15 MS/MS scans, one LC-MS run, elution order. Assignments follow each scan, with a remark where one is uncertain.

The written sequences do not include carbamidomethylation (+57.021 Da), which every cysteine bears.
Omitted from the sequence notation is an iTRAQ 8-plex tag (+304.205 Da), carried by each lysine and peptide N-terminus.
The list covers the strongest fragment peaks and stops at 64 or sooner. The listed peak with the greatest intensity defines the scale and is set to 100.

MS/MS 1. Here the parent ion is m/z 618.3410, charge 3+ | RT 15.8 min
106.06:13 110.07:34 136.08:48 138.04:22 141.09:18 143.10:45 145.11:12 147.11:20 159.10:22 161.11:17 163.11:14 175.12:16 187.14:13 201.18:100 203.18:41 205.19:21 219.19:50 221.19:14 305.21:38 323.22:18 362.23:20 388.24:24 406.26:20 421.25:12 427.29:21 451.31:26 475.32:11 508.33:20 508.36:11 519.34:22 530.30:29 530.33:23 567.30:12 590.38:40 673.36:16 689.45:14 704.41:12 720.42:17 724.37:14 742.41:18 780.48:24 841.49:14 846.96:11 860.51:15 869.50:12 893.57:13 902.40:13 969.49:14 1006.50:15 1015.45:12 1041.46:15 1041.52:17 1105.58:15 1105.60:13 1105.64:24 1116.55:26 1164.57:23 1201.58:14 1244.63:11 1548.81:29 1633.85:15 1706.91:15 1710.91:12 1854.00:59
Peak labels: 451.31 (y1); 508.33 (y2); 742.41 (y4); 1006.50 (y6); 1164.57 (y8); 724.37 (y11++); 406.26 (b1); 519.34 (b2); 590.38 (b3); 689.45 (b4); 136.08 (immonium Y); 305.21 (cleaved tag)
Best candidate: TLAVSATYPDGK with a sodium ion in place of a proton (+21.982 Da) (unlocalised) (prob. 0.90)

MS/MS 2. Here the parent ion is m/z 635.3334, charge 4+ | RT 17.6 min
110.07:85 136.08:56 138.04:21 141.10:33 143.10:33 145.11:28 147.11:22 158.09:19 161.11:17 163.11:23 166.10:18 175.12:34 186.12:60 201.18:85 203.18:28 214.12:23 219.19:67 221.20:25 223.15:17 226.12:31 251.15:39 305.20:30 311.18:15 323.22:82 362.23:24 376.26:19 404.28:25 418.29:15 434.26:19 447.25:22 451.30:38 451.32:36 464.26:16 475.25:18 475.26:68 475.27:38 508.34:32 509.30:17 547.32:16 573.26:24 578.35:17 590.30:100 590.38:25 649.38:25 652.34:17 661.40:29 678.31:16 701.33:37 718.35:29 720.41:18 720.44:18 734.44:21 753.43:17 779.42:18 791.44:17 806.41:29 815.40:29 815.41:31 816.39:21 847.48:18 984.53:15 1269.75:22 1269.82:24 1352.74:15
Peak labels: 175.12 (y1); 475.26 (y5); 590.30 (y6); 718.35 (y7); 815.40 (y8); 158.09 (y1-NH3); 573.26 (y6-NH3); 701.33 (y7-NH3); 110.07 (immonium H)
Best candidate: NVLHLTNVDQN[+0.9840]GLPQN[+0.9840]GSVGR (prob. 0.25) / N[+0.9840]VLHLTNVDQNGLPQN[+0.9840]GSVGR (prob. 0.20) / NVLHLTN[+0.9840]VDQNGLPQN[+0.9840]GSVGR (prob. 0.10)

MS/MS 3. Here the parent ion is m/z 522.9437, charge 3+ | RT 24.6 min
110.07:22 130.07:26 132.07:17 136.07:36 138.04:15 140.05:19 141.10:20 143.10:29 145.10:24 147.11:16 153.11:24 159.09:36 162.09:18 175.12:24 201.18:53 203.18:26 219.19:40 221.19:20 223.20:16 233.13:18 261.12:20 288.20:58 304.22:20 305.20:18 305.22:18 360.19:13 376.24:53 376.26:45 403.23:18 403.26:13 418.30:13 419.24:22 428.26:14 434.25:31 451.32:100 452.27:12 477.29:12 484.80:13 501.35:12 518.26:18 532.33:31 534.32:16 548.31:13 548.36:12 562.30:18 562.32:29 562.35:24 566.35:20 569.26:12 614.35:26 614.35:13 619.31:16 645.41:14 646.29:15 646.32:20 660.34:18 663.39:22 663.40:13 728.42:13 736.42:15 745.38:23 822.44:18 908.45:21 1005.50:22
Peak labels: 288.20 (y2); 403.23 (y3); 518.26 (y4); 646.32 (y5); 745.38 (y6); 908.45 (y7); 1005.50 (y8); 376.26 (b1); 822.44 (b4); 136.07 (immonium Y); 159.09 (immonium W)
Best candidate: AWPYVQN[+0.9840]DLR (prob. 0.95)

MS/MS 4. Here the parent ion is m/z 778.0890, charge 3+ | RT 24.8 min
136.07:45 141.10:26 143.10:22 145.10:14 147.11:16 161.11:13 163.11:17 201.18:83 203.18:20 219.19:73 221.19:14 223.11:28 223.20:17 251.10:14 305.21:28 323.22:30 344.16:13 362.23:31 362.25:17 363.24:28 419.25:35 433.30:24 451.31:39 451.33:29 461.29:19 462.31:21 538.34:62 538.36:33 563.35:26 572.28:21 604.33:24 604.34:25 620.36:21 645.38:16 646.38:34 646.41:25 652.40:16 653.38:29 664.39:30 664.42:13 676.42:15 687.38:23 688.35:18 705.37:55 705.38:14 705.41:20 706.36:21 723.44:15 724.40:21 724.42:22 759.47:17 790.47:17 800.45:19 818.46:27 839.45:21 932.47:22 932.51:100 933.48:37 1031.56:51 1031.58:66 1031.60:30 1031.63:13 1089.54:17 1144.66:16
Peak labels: 653.38 (y3); 724.42 (y4); 839.45 (y5); 1089.54 (y7); 419.25 (b1); 604.33 (b3); 705.38 (b4); 818.46 (b5); 932.51 (b6); 1031.58 (b7); 1144.66 (b8); 687.38 (b4-H2O); 688.35 (b4-NH3); 800.45 (b5-H2O); 790.47 (a5); 136.07 (immonium Y)
Best candidate: NGQTLNVLVSYDAN[+0.9840]SK (prob. 0.95)

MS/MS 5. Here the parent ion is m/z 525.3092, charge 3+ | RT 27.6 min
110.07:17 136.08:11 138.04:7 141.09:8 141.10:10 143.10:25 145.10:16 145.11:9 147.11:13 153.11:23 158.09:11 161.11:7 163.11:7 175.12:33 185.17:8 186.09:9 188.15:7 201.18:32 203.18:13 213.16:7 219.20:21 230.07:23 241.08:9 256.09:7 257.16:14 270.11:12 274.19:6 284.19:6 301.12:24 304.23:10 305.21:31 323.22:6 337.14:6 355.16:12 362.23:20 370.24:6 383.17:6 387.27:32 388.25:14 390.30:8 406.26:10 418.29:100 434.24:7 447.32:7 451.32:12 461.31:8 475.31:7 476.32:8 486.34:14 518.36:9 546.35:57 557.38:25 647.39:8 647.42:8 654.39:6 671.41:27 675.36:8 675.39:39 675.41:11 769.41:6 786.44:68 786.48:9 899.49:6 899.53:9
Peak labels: 175.12 (y1); 274.19 (y2); 387.27 (y3); 486.34 (y4); 557.38 (y5); 671.41 (y6); 786.44 (y7); 899.53 (y8); 418.29 (b1); 546.35 (b2); 675.39 (b3); 158.09 (y1-NH3); 257.16 (y2-NH3); 370.24 (y3-NH3); 654.39 (y6-NH3); 769.41 (y7-NH3); 390.30 (a1); 518.36 (a2); 647.39 (a3); 213.16 (internal-VL); 230.07 (internal-N[+0.9840]N); 284.19 (internal-AVL); 305.21 (cleaved tag)
Best candidate: LQELN[+0.9840]NAVLVR (prob. 0.98)

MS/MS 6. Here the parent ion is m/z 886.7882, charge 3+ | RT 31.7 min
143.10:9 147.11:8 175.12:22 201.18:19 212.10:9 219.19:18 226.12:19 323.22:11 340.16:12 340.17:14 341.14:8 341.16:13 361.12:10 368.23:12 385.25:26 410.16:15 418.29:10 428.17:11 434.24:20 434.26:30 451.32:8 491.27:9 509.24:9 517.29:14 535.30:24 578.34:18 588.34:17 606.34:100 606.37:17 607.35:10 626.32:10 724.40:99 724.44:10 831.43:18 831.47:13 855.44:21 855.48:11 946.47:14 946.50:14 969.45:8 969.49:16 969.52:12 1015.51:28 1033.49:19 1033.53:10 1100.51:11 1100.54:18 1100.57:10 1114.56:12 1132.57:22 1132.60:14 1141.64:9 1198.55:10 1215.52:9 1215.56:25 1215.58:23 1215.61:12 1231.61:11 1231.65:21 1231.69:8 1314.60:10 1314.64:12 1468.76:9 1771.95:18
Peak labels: 175.12 (y1); 385.25 (y3); 724.40 (y6); 855.44 (y7); 969.49 (y8); 1100.54 (y9); 1215.56 (y10); 1314.64 (y11); 434.26 (b1); 535.30 (b2); 606.34 (b3); 831.47 (b5); 946.47 (b6); 1033.53 (b7); 1132.57 (b8); 1231.65 (b9); 368.23 (y3-NH3); 1198.55 (y10-NH3); 517.29 (b2-H2O); 588.34 (b3-H2O); 1015.51 (b7-H2O); 1114.56 (b8-H2O); 578.34 (a3); 212.10 (internal-PN); 226.12 (internal-PQ); 341.14 (internal-PQN[+0.9840]); 361.12 (internal-DMN); 428.17 (internal-PQN[+0.9840]S); 626.32 (internal-PQN[+0.9840]SVV)
Best candidate: ETAPQN[+0.9840]SVVIVDMNMPNQPLR (prob. 0.80) / ETAPQ[+0.9840]NSVVIVDMNMPNQPLR (prob. 0.15)

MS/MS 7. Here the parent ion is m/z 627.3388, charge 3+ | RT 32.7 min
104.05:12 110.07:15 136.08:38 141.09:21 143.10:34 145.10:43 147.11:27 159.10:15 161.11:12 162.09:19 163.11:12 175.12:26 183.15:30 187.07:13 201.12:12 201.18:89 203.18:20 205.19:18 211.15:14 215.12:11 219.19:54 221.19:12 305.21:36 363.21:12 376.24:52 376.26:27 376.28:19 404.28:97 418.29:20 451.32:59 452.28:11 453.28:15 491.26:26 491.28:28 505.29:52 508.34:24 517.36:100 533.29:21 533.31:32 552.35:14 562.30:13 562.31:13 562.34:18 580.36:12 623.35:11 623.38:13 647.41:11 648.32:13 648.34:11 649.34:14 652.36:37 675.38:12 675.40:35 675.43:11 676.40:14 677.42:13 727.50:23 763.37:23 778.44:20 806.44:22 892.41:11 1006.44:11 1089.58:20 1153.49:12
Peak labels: 175.12 (y1); 533.31 (y5); 648.34 (y6); 892.41 (y8); 1006.44 (y9); 1153.49 (y10); 404.28 (b1); 517.36 (b2); 727.50 (b4); 376.28 (a1)
Best candidate: VIPIFNEN[+0.9840]DAVSTR (prob. 0.85) / VIPIFN[+0.9840]ENDAVSTR (prob. 0.10)

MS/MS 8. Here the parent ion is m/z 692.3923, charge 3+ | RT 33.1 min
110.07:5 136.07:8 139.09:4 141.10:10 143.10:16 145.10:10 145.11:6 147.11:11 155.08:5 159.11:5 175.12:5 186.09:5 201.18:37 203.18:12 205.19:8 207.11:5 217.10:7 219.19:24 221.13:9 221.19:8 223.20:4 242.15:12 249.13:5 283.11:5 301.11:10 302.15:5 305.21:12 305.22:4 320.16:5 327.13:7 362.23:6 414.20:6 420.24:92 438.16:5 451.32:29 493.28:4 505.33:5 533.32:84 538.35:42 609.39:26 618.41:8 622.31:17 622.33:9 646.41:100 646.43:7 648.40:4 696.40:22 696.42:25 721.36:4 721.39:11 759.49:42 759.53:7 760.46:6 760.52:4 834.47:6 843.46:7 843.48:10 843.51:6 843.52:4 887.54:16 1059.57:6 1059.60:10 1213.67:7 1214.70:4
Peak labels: 451.32 (y1); 538.35 (y2); 609.39 (y3); 696.42 (y4); 843.48 (y5); 420.24 (b1); 533.32 (b2); 646.41 (b3); 759.49 (b4); 887.54 (b5); 1059.60 (b7); 1213.67 (b9-H2O); 505.33 (a2); 618.41 (a3); 242.15 (internal-LQ); 301.11 (internal-QGD)
Best candidate: N[+0.9840]LILQGDATFSASK picked at isotope +1 (prob. 0.90)

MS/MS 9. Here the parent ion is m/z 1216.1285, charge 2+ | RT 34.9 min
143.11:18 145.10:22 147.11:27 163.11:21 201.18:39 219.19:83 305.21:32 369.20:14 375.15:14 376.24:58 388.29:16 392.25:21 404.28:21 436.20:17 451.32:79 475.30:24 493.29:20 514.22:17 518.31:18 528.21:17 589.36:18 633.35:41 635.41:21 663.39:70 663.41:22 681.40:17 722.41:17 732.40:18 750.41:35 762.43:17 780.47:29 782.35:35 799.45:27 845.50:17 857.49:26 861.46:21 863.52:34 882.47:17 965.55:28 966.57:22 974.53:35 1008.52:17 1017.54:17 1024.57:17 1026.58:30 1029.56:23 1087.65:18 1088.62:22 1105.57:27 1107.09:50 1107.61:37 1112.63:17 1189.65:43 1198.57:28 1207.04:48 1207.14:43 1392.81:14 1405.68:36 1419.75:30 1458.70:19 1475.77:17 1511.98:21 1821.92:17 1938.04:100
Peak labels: 451.32 (y1); 780.47 (y4); 1405.68 (y9); 392.25 (b1); 493.29 (b2); 663.39 (b4); 863.52 (b6); 1026.58 (b7); 1189.65 (b8); 845.50 (b6-H2O); 635.41 (a4); 1207.14 (prec-H2O++)
Best candidate: STGISLYYEMSDESLK (prob. 0.75)

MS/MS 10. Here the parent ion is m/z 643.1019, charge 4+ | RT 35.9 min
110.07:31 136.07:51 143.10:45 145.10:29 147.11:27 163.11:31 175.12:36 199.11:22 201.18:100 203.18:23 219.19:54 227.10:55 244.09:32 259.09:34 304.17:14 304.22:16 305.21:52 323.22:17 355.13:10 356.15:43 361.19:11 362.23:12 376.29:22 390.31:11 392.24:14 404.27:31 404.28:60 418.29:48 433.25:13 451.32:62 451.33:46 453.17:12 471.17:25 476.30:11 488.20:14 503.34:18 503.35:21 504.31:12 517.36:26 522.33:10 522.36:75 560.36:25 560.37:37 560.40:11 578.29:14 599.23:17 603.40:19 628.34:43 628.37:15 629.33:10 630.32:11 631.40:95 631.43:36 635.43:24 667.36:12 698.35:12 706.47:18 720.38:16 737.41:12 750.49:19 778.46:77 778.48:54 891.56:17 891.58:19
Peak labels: 451.32 (y1); 522.36 (y2); 706.47 (y4); 404.28 (b1); 503.35 (b2); 560.37 (b3); 631.40 (b4); 778.48 (b5); 891.56 (b6); 376.29 (a1); 471.17 (internal-PEEN[+0.9840]); 599.23 (internal-PEEN[+0.9840]Q); 305.21 (cleaved tag)
Best candidate: VVGAFLESGTPEEN[+0.9840]QAIAK (prob. 0.60) / VVGAFLESGTPEENQ[+0.9840]AIAK (prob. 0.20) / VVGAFLESGTPEENQAIAK picked at isotope +1 (prob. 0.10)

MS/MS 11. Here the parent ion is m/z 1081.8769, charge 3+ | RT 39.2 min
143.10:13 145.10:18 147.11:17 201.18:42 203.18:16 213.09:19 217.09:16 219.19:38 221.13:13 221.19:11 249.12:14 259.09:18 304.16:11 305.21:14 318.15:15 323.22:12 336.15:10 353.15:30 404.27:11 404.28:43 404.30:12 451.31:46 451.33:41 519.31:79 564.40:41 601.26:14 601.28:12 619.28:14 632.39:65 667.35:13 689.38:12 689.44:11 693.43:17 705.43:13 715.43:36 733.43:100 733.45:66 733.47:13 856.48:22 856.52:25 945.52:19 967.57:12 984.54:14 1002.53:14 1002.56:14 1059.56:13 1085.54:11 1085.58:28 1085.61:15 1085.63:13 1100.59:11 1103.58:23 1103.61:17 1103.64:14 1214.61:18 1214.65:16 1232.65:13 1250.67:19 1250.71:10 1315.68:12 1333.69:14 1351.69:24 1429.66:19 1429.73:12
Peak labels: 564.40 (y2); 693.43 (y3); 856.52 (y4); 1214.61 (y7); 1429.73 (y10); 404.28 (b1); 519.31 (b2); 632.39 (b3); 733.43 (b4); 945.52 (b6); 1002.53 (b7); 1103.58 (b8); 1250.67 (b9); 1351.69 (b10); 715.43 (b4-H2O); 984.54 (b7-H2O); 1085.58 (b8-H2O); 1232.65 (b9-H2O); 1333.69 (b10-H2O); 213.09 (internal-PD); 221.13 (internal-TF-CO); 249.12 (internal-TF); 336.15 (internal-TFS); 619.28 (internal-PDGTFT)
Best candidate: VDLTPDGTFTFSASAGSADN[+0.9840]QYELK (prob. 0.60) / VDLTPDGTFTFSASAGSADNQ[+0.9840]YELK (prob. 0.25) / VDLTPDGTFTFSASAGSADNQYELK picked at isotope +1 (prob. 0.10)

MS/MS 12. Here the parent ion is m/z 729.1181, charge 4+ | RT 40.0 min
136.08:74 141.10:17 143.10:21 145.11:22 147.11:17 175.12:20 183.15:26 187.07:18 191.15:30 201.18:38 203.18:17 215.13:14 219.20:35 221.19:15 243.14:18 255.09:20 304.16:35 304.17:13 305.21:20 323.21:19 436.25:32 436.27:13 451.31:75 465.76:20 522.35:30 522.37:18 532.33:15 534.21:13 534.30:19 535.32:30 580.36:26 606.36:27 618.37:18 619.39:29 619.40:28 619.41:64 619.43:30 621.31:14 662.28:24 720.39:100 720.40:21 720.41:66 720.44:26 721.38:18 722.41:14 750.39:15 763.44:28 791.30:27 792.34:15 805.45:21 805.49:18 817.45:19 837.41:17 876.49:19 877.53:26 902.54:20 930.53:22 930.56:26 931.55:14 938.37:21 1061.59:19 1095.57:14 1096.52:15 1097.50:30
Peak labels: 451.31 (y1); 522.35 (y2); 619.41 (y3); 805.45 (y5); 876.49 (y6); 436.25 (b1); 606.36 (b3); 720.40 (b4); 817.45 (b5); 930.53 (b6); 1061.59 (b7); 902.54 (a6)
Best candidate: MGINPIMMSAGELESGN[+0.9840]AGEPAK (prob. 0.60) / MGINPIMMSAGELESGNAGEPAK picked at isotope +1 (prob. 0.20)

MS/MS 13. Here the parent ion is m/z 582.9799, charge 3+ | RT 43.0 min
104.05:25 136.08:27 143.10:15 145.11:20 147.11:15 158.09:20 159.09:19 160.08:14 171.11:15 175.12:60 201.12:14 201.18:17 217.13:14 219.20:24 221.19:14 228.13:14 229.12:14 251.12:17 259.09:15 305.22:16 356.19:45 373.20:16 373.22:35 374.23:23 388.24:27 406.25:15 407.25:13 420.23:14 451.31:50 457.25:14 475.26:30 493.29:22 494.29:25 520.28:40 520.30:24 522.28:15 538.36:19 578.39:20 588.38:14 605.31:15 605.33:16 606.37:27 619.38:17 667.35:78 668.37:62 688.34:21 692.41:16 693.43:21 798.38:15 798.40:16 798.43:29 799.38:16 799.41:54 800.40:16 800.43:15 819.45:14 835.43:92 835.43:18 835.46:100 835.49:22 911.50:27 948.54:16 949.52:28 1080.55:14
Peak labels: 175.12 (y1); 373.22 (y3); 520.28 (y4); 667.35 (y5); 798.40 (y6); 911.50 (y7); 406.25 (b1); 493.29 (b2); 606.37 (b3); 835.46 (b5); 948.54 (b6); 158.09 (y1-NH3); 356.19 (y3-NH3); 578.39 (a3); 104.05 (immonium M)
Best candidate: TSLNDLMFFPTR picked at isotope +1 (prob. 0.85) / TSLN[+0.9840]DLMFFPTR (prob. 0.10)

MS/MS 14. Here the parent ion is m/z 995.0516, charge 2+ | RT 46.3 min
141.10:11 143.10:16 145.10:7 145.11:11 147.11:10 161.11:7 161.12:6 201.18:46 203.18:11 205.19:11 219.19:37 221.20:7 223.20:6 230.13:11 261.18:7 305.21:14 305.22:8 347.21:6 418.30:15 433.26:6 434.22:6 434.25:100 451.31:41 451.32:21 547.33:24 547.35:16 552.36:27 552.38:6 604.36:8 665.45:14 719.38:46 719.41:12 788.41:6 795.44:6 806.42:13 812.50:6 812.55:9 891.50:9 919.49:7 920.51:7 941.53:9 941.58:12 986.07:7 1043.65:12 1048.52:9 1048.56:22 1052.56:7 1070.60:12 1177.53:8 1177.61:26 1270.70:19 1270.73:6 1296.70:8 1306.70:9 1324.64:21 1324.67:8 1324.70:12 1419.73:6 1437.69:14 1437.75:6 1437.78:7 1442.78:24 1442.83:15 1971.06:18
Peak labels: 451.32 (y1); 552.36 (y2); 665.45 (y3); 812.50 (y4); 1070.60 (y6); 1270.73 (y8); 1442.78 (y10); 434.25 (b1); 547.35 (b2); 604.36 (b3); 719.38 (b4); 806.42 (b5); 919.49 (b6); 1048.56 (b7); 1177.61 (b8); 1324.64 (b9); 1437.75 (b10); 788.41 (b5-H2O); 1419.73 (b10-H2O)
Best candidate: EIGDSLEEFLTK (prob. 0.99)

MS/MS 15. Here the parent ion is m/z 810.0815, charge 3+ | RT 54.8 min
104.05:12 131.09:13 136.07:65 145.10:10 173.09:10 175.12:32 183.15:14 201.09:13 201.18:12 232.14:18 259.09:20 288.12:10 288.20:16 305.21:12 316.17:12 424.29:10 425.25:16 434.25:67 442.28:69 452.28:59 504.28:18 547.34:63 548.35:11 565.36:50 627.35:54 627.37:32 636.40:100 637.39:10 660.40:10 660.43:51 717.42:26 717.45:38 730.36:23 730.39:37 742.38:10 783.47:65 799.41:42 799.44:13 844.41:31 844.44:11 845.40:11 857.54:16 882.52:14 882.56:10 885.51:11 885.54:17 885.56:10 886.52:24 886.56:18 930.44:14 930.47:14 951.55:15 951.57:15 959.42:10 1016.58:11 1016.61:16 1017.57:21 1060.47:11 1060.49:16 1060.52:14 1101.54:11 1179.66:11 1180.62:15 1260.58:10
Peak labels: 175.12 (y1); 232.14 (y2); 442.28 (y4); 627.35 (y6); 742.38 (y7); 799.41 (y8); 930.44 (y9); 434.25 (b1); 547.34 (b2); 660.43 (b3); 717.45 (b4); 885.54 (b6); 1016.58 (b7); 1179.66 (b8); 425.25 (y4-NH3); 857.54 (a6); 104.05 (immonium M); 136.07 (immonium Y)
Best candidate: ELIGPAMYFGLMGDGQPIGR picked at isotope +2 (prob. 0.99)

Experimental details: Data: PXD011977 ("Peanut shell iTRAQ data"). Sample source (organism): Arachis hypogaea. Recorded for this sample: run type: fraction series; material: shell; extract: high-pH reversed-phase peptide fraction; itraq channels: mixed treatment conditions. Proteolytic enzyme: trypsin. The peptides were measured on TripleTOF 5600.